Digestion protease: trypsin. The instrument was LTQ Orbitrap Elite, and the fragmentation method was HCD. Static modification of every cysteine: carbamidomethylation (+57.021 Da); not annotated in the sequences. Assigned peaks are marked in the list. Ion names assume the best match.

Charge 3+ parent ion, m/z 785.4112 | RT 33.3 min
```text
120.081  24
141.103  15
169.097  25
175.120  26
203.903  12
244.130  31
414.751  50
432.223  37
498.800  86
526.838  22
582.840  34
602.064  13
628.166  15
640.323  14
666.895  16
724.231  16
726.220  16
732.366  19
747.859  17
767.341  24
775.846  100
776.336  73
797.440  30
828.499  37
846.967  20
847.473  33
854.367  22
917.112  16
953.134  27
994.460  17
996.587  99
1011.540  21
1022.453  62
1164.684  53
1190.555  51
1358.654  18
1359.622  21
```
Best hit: unknown
Precursor neutral mass: 2353.212 Da